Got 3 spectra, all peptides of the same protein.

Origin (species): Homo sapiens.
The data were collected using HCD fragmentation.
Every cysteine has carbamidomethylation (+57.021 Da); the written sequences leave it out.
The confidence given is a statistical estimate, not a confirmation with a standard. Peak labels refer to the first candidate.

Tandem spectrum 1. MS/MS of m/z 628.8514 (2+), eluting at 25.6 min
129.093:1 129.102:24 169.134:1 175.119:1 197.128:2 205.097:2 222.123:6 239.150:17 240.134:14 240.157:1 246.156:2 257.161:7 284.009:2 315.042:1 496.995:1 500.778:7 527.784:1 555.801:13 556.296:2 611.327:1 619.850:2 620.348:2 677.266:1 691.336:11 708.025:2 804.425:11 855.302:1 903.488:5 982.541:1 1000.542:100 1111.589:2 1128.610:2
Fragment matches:
mz,ion
175.12,y1
246.16,y2
691.34,y6
804.43,y7
903.49,y8
1000.54,y9
500.78,y9^2
1128.61,y10
257.16,b2
555.80,y10-H2O^2
556.30,y10-NH3^2
239.15,b2-H2O
240.13,b2-NH3
619.85,precursor-H2O^2
169.13,PV-CO internal
197.13,PV internal
620.35,precursor-H2O^2 isotope
Potential peptides:
1. KQPVLSQTEAR (0.99)

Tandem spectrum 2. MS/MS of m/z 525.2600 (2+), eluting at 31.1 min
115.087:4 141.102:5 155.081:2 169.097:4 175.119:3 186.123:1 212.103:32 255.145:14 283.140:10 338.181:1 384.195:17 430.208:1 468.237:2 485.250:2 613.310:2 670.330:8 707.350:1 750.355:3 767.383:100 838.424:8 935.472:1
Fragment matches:
mz,ion
175.12,y1
338.18,y2
485.25,y3
613.31,y4
670.33,y5
767.38,y6
384.20,y6^2
838.42,y7
935.47,y8
468.24,y8^2
212.10,b3
283.14,b4
750.36,y6-NH3
255.15,a4
141.10,PA-CO internal
155.08,GP internal
169.10,PA internal
430.21,PGQF internal
Potential peptides:
1. GGPAPGQFYR (0.99)

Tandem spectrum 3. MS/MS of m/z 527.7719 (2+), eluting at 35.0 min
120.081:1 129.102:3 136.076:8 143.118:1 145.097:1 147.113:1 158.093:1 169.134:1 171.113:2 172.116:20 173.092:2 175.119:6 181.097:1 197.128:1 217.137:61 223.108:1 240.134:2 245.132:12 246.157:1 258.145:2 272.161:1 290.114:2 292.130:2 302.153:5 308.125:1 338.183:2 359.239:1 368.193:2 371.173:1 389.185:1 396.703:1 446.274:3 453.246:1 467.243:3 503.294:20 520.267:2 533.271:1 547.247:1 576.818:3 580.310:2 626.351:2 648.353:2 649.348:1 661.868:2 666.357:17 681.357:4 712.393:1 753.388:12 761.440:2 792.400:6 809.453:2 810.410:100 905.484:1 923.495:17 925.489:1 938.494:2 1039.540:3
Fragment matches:
mz,ion
175.12,y1
246.16,y2
359.24,y3
446.27,y4
503.29,y5
666.36,y6
753.39,y7
810.41,y8
923.50,y9
245.13,b2
302.15,b3
389.19,b4
158.09,y1-NH3
368.19,y7-H2O^2
792.40,y8-H2O
396.70,y8-H2O^2
905.48,y9-H2O
453.25,y9-H2O^2
371.17,b4-H2O
217.14,a2
143.12,LG-CO internal
171.11,LG internal
240.13,LGS-H2O internal
258.15,LGS internal
272.16,SLA internal
290.11,GSY-H2O internal
308.13,GSY internal
136.08,immonium Y
Potential peptides:
1. MLGSYGSLAR (0.99)

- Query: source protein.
  Proteasome subunit beta type-4 (PSMB4, P28070).

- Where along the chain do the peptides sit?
  GGPAPGQFYR (14-23), MLGSYGSLAR (71-80), KQPVLSQTEAR (201-211).

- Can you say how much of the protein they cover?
  The peptides cover 31 of the 264 residues, i.e. 12%.